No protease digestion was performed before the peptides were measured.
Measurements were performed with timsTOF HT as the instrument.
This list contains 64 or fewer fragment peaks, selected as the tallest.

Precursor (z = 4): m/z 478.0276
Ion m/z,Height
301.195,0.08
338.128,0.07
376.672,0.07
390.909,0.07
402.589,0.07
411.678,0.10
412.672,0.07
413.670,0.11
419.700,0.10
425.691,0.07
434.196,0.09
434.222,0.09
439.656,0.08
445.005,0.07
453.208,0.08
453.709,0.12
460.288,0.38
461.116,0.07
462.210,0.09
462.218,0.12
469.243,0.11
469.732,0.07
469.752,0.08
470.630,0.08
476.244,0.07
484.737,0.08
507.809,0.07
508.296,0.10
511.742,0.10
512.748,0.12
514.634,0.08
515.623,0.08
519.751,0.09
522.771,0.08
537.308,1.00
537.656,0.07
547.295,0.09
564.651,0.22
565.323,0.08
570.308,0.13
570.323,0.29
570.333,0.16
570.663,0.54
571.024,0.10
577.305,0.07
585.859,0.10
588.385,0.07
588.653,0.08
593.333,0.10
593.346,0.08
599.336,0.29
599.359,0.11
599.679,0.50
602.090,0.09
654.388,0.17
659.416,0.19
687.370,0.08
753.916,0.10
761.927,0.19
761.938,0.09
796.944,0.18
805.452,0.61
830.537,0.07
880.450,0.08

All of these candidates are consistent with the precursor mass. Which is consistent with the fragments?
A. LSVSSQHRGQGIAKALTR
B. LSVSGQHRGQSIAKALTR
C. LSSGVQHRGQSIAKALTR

(A)
b and y ions matched: 13 for A, 9 for B and 5 for C.

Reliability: firm, 99%
Fragment matches: 460.288 -> y4, 588.385 -> y5, 659.416 -> y6, 507.809 -> y10^2, 585.859 -> y11^2, 390.909 -> y11^3, 654.388 -> y12^2, 761.927 -> y14^2, 508.296 -> y14^3, 805.452 -> y15^2, 537.308 -> y15^3, 570.323 -> y16^3, 599.336 -> y17^3, 796.944 -> y15-17^2